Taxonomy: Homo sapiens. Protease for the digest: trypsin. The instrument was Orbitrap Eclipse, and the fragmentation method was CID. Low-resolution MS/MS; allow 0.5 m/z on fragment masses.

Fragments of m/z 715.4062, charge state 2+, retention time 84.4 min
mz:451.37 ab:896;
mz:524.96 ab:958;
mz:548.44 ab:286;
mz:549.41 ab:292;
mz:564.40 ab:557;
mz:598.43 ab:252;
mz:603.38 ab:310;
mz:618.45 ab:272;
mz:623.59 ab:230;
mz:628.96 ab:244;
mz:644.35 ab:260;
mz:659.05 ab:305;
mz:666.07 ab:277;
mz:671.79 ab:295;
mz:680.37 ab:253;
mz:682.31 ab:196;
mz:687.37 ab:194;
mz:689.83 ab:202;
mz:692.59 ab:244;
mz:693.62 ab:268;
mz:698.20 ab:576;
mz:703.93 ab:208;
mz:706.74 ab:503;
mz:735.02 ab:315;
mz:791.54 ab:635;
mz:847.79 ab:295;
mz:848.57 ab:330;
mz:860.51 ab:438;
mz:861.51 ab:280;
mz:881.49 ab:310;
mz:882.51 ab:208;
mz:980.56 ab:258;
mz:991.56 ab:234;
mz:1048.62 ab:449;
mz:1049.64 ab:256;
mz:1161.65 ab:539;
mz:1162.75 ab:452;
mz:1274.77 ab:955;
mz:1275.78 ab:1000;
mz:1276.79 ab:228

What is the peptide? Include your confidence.
[+304.2071]-IAELEMGLLH
Estimated probability: 0.98

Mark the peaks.
b3 618.45, parent-18^2 706.74, b5 860.51, b5 13C 861.51, b6 991.56, b7 1048.62, b7 13C 1049.64, b8 1161.65, b8 13C 1162.75, b9 1274.77

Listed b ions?
b3, b5, b6, b7, b8 and b9.

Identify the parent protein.
Cytoplasmic dynein 1 heavy chain 1 (DYNC1H1, Q14204), residues 186 to 195.